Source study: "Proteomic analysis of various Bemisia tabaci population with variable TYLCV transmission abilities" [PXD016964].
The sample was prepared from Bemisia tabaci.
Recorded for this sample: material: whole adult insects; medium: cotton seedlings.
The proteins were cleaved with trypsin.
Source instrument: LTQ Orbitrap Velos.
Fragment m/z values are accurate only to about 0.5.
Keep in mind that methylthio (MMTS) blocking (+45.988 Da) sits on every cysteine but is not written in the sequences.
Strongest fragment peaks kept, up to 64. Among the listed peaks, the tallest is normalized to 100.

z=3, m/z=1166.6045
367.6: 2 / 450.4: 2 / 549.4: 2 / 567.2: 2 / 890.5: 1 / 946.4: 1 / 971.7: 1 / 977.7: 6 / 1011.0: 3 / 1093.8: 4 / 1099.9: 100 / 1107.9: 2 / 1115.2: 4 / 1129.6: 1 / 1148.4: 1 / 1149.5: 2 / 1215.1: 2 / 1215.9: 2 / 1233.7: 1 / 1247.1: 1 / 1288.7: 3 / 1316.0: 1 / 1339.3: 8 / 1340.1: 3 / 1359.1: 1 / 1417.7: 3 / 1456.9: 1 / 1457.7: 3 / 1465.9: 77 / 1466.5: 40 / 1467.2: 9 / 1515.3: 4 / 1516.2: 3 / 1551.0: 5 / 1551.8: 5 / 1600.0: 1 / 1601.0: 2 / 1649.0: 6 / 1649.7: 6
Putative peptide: TVPVAVPGVTFLSGGQSEEEASVHLDAINKYPGK via the M+1 peak
Confidence: 90%
PTMs: none
Molecular formula: C156H246N40O51
Bond coverage: 8 of 33
Neutral mass: 3496.792 Da (M+1 peak)
Residues whose order the peaks leave open: T1-V2, P3-V4, G8-V9, F11-S13, G14-K34
Interpreted peaks: 1115.2: y21²⁺, 1288.7: y24²⁺, 1339.3: y25²⁺, 1417.7: y27²⁺, 1465.9: y28²⁺, 977.7: y28³⁺, 1515.3: y29²⁺, 1551.0: y30²⁺, 1649.0: y32²⁺, 1099.9: y32³⁺